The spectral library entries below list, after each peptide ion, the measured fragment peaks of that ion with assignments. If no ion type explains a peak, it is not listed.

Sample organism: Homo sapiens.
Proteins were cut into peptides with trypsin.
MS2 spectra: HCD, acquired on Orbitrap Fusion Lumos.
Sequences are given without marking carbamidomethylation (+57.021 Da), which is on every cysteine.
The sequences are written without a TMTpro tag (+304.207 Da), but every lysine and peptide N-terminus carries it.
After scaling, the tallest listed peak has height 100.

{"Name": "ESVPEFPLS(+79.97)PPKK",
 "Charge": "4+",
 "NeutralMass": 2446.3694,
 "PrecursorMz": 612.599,
 "mz": [120.08,183.15,199.11,211.14,227.10,305.21,327.56,359.91,374.17,378.14,406.26,434.26,442.31,451.32,490.84,493.29,503.28,521.29,530.36,539.37,573.88,592.36,602.35,620.36,630.42,678.95,752.48,818.46,846.45,965.53,980.67,993.52,1077.73],
 "h": [50.2,11.5,15.3,7.6,31.1,16.9,3.9,10.5,6.6,7.5,3.3,24.7,16.2,28.1,56.8,5.9,12.5,56.6,4.4,95.1,47.5,30.8,19.8,100.0,19.6,26.7,4.2,11.7,64.8,9.2,5.5,14.9,3.4],
 "ann": ["immonium F","internal PL-CO","internal PE-CO","internal PL","internal PE","intact tag","y3^3+","y4^3+","internal PEF","internal PLS(+79.97)","a1","b1","y2^2+","y1","y3^2+","a2","b2-H2O","b2","internal PK","y4^2+","y5-H3PO4^2+","a3","b3-H2O","b3","y6-H3PO4^2+","y7-H3PO4^2+","y8-H3PO4^2+","a5","b5","a6","y3","b6","y4"]}
Match probability: 99%

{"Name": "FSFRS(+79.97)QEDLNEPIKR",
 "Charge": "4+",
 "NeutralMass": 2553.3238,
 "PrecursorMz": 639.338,
 "mz": [120.08,175.12,305.21,400.77,409.28,421.75,452.28,456.26,539.31,587.37,590.39,614.84,636.36,642.32,644.88,691.31,691.81,703.48,709.40,755.88,756.39,800.53,807.94,817.56,820.40],
 "h": [39.0,87.9,38.3,14.0,100.0,29.2,35.1,47.4,36.9,48.0,28.7,15.6,13.1,43.5,18.4,22.0,22.3,11.1,15.3,19.3,20.7,19.1,20.1,12.0,15.6],
 "ann": ["immonium F","y1","intact tag","y4-NH3^2+","y4^2+","b4^2+","b1","b5-H3PO4^2+","b2","y7^2+","y2-NH3","parent-H3PO4^4+","y8-NH3^2+","b8-H3PO4^2+","y8^2+","b8^2+","b8^2+ iso1","y3-NH3","y9^2+","b10-H3PO4^2+","b10-H3PO4^2+ iso1","y4-NH3","y11-H3PO4^2+","y4","b11-H3PO4^2+"]}
Match probability: 99%

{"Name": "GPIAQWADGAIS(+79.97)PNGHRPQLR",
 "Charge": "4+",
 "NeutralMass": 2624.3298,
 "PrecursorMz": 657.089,
 "mz": [110.07,159.09,175.12,244.09,305.21,315.13,362.24,513.31,537.80,544.38,572.31,572.37,615.41,628.85,643.41,692.88,693.38,750.39,750.90,771.47,785.91,786.41,878.95],
 "h": [42.3,100.0,32.4,11.3,63.4,14.8,68.4,26.8,40.8,37.0,10.9,97.1,9.8,21.9,57.8,74.4,83.3,43.5,52.4,81.7,39.1,61.7,14.8],
 "ann": ["immonium H","immonium W","y1","internal ADG","intact tag","internal ADGA","b1","y4","y9^2+","a3","y10-H3PO4^2+","b3","a4","y11-H3PO4^2+","b4","y13-H3PO4^2+","y13-H3PO4^2+ iso1","y14-H3PO4^2+","y14-H3PO4^2+ iso1","b5","y15-H3PO4^2+","y15-H3PO4^2+ iso1","y16-H3PO4^2+"]}
Match probability: 99%